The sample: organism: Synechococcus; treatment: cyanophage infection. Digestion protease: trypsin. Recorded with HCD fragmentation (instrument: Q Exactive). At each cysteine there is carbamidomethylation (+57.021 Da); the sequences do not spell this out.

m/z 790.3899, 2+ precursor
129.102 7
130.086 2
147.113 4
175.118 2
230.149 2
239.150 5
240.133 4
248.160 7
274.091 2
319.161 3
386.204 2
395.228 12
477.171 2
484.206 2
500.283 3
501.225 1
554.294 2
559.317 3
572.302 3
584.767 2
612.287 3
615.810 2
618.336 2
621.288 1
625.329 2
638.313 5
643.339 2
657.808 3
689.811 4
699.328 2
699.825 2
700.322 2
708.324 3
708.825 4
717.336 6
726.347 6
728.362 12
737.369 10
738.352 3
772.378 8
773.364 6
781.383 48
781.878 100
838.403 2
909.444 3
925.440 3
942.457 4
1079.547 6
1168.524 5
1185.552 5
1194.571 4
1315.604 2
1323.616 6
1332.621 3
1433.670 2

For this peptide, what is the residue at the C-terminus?
It is lysine (K).

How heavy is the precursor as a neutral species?
1578.765 Da. Working: subtract the proton mass 1.00728 from the m/z, then multiply by 2.

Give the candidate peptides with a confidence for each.
QKEDAVRDQDFTK (confidence 99%)

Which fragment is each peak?
781.878: precursor-17^2+, 781.383: precursor-18^2+, 395.228: y(3), 129.102: y(1)-18, 248.160: y(2), 1323.616: y(11), 717.336: b(12)^2+, 1079.547: y(9), 239.150: b(2)-18, 1185.552: b(10), 1168.524: b(10)-17, 638.313: y(5), 942.457: b(8), 240.133: b(2)-17, 147.113: y(1), 708.825: b(12)-17^2+, 1194.571: y(10), 708.324: b(12)-18^2+, 657.808: b(11)-18^2+, 1332.621: b(11), 909.444: y(7), 925.440: b(8)-17, 484.206: b(4)-17, 130.086: y(1)-17, 1315.604: b(11)-17, 584.767: b(10)-17^2+, 386.204: b(3), 230.149: y(2)-18, 1433.670: b(12), 501.225: b(4), 621.288: y(5)-17

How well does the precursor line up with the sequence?
The calculated m/z equals 790.3892; accordingly, the error equals +0.9 ppm.

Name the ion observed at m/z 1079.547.
m/z 1079.547 is due to y(9), that is, the last 9 residues (AVRDQDFTK), charge 1+.

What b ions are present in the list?
b3, b4, b8, b10, b11 and b12.

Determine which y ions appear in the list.
y1, y2, y3, y5, y7, y9, y10 and y11.